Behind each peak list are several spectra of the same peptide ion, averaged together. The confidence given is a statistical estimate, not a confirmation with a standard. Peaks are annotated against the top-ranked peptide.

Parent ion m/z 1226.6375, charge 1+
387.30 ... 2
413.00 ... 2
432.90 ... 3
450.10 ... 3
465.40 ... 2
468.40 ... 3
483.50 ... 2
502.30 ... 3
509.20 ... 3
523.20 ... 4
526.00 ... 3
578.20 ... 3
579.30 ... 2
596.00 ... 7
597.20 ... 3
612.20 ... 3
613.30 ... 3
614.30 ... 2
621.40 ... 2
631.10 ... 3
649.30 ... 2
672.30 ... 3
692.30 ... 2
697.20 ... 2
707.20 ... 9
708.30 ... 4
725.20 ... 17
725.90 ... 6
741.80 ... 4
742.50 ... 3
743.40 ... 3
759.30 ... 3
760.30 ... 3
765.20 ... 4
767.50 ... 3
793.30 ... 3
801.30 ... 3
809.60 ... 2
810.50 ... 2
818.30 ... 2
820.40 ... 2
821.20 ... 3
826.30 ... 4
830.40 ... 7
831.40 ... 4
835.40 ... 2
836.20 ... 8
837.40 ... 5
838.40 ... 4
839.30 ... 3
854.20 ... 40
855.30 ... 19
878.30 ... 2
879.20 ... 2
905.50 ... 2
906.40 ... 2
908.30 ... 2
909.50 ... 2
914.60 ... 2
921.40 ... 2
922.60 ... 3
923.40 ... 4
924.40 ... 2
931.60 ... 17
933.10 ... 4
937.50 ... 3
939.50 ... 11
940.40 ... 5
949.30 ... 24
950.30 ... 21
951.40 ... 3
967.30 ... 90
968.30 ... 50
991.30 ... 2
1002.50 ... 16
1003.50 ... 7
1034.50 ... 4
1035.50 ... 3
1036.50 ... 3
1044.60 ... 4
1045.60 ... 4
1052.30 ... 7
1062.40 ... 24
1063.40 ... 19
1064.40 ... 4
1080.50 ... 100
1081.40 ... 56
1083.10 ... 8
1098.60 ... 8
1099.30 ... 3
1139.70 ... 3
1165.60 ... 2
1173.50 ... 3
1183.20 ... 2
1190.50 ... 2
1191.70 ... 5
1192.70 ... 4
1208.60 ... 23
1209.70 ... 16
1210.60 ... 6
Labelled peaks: 931.60 is y8; 1002.50 is y9; 725.20 is b7; 854.20 is b8; 967.30 is b9; 1080.50 is b10; 707.20 is b7-H2O; 949.30 is b9-H2O; 1062.40 is b10-H2O; 939.50 is a9; 1208.60 is precursor-H2O; 708.30 is b7-H2O iso1; 855.30 is b8 iso1; 968.30 is b9 iso1; 1003.50 is y9 iso1; 1063.40 is b10-H2O iso1; 1081.40 is b10 iso1
Best candidate: SHATAQEEILK
Match probability: 0.99
Modified residues: none
Molecular formula: C52H87N15O19
Calculated monoisotopic mass: 1225.6303 Da
Bonds covered: 6 of 10

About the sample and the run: The sample analysed here came from Escherichia coli. The data were collected using CID fragmentation. Low-resolution MS/MS; allow 0.5 m/z on fragment masses.